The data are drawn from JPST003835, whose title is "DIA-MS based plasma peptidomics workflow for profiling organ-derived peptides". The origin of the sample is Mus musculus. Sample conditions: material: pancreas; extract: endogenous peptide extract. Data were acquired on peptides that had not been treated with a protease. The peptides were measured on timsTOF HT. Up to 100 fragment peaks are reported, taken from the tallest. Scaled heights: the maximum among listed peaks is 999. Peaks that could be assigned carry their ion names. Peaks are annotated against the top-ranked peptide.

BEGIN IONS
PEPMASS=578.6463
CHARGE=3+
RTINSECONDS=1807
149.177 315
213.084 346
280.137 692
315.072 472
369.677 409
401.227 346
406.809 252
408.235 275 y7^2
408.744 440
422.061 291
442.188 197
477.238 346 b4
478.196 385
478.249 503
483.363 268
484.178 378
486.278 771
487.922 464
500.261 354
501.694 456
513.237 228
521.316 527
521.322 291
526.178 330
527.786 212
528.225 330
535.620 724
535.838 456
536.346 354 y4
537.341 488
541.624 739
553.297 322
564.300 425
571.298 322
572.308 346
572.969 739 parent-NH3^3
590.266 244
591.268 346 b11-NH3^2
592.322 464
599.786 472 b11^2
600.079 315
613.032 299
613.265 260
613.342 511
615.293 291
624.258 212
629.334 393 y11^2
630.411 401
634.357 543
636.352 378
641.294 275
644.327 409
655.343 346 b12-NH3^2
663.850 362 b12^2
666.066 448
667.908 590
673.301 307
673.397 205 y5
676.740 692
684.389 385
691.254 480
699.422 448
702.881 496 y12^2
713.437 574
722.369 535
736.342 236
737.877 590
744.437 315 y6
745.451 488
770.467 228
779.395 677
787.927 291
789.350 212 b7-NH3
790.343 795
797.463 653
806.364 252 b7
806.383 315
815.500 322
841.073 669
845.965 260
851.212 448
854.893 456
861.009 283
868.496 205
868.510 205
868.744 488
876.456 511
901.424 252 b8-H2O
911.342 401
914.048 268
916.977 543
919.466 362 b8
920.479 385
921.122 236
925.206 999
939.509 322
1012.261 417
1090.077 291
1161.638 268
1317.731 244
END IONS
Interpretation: KSNFEEALAAHKYLL, 90%
Modifications: none
Chemical formula: C80H124N20O23
Calculated mass: 1732.9148 Da
Error: +1.3 ppm
Share of listed intensity explained: 14%
Protein's organism: Mus musculus
Precursor neutral mass: 1732.917 Da